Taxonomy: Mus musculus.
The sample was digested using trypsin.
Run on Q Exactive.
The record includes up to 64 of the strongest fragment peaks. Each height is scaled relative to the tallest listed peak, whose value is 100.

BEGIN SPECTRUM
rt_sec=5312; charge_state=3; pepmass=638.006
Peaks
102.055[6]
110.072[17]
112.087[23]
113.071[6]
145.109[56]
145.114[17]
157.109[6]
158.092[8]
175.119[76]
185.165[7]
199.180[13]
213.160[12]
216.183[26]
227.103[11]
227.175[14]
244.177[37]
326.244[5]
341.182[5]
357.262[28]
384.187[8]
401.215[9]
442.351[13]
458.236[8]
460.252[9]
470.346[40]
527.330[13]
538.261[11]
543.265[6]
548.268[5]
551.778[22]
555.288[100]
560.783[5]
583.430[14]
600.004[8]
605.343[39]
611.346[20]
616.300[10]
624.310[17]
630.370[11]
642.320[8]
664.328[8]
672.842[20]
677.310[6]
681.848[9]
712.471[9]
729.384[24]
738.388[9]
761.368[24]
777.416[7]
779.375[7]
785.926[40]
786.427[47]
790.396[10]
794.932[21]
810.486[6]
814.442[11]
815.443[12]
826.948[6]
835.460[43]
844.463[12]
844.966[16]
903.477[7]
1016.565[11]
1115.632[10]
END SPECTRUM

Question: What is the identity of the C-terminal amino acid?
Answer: Arginine (R).

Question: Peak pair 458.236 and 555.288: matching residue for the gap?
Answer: The gap amounts to 97.052; the matching residue is proline (P) at residue mass 97.053.

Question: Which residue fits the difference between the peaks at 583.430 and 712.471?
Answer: With a residue mass of 129.043, glutamate (E) matches the gap of 129.041.

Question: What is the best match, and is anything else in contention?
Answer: (+144.10)-VLLLEANRHS(+79.97)PGPER
Probability correct: 99%
Competing matches: none

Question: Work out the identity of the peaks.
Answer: {"102.055": "imm(E)", "110.072": "imm(H)", "112.087": "imm(R-NH3)", "145.109": "tag ion", "157.109": "y1-H2O", "158.092": "y1-NH3", "175.119": "y1", "199.180": "internal-LL-CO", "216.183": "a1", "227.103": "internal-PE", "227.175": "internal-LL", "244.177": "b1", "357.262": "b2", "384.187": "y3-NH3", "401.215": "y3", "442.351": "a3", "458.236": "y4", "470.346": "b3", "527.330": "b8(2+)", "538.261": "y5-NH3", "551.778": "y10-H3PO4(2+)", "555.288": "y5", "583.430": "b4", "605.343": "p-H3PO4(3+)", "616.300": "y11-H3PO4(2+)", "624.310": "y6-H3PO4", "630.370": "b10-H3PO4(2+)", "672.842": "y12-H3PO4(2+)", "712.471": "b5", "729.384": "y13-H3PO4(2+)", "761.368": "y7-H3PO4", "785.926": "y14-H3PO4(2+)", "786.427": "y14-H3PO4(2+)+i"}